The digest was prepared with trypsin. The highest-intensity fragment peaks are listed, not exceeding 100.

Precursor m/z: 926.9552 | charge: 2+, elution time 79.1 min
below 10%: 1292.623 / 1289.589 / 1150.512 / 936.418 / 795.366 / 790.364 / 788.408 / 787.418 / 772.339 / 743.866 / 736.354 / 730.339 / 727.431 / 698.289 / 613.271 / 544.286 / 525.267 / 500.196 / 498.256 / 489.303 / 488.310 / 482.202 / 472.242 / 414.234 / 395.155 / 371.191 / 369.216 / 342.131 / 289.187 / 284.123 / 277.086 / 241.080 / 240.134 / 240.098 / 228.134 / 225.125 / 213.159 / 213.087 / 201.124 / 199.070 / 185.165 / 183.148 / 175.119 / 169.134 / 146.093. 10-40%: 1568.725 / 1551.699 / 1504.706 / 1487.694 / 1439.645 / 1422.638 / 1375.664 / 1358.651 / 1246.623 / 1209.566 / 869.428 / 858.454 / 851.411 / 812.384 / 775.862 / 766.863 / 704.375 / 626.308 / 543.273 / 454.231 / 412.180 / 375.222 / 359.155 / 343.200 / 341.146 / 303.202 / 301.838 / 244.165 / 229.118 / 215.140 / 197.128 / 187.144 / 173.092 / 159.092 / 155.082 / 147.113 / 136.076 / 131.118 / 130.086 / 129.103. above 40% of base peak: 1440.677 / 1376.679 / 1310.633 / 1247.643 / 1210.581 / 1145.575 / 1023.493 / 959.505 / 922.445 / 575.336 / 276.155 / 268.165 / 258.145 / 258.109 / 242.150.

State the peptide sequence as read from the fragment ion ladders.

Converting the precursor at m/z 926.9552 (2+) to neutral mass gives 1851.896 Da.

The y-ion series, read from the C-terminus, with a start of 19.018 (water plus a proton):
y1 147.113: +128.095 = K
y2 276.155: +129.042 = E
y3 375.222: +99.067 = V
y4 488.310: +113.088 = L/I
y5 575.336: +87.026 = S
y6 704.375: +129.039 = E
y7 851.411: +147.036 = M(+15.99)
y8 922.445: +71.034 = A
y9 1023.493: +101.048 = T
y10 1209.566: +186.073 = W
y11 1310.633: +101.067 = T
Taking the last y ion from MH+ leaves 542.27 = a gap that this step does not resolve

Take a proton (1.007) as the start and read the b series from the N-terminus:
b2 173.092: +172.085 = a mass that would fit A + T
b4 414.234: +241.142 = a mass that would fit L/I + Q
b5 543.273: +129.039 = E

These steps get as far as [172.085 Da][241.142 Da]ETWTAM[+15.9949]ESLVEK, leaving the gaps open. L = Leu or Ile.

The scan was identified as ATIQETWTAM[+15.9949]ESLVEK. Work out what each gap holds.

172.085: AT, 172.085 by calculation
241.142: IQ, 241.143 by calculation
The whole peptide comes to 1851.892 Da, against 1851.896 measured.

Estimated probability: 99%
Assignments: 1023.49 is y9, 1310.63 is y11, 922.45 is y8, 242.15 is internal-IQ, 268.17 is b3-H2O, 1145.58 is y10-CH4SO, 276.16 is y2, 258.15 is y2-H2O, 575.34 is y5, 375.22 is y3, 851.41 is y7, 858.45 is y8-CH4SO, 147.11 is y1, 129.10 is y1-H2O, 1209.57 is y10, 1422.64 is y12-NH3, 173.09 is b2, 341.15 is internal-QET-H2O, 159.09 is immonium W, 704.38 is y6, 626.31 is b6-H2O, 1439.65 is y12, 1246.62 is y11-CH4SO, 155.08 is b2-H2O, 187.14 is internal-TI-CO, 775.86 is y13-NH3^2, 130.09 is y1-NH3, 229.12 is internal-VE, 1375.66 is y12-CH4SO, 543.27 is b5, 215.14 is internal-TI, 359.16 is internal-QET, 197.13 is internal-TI-H2O, 812.38 is b7-H2O, 1292.62 is y11-H2O, 414.23 is b4, 787.42 is y7-CH4SO, 185.17 is internal-LV-CO, 488.31 is y4, 371.19 is internal-IQE, 213.16 is internal-LV, 525.27 is b5-H2O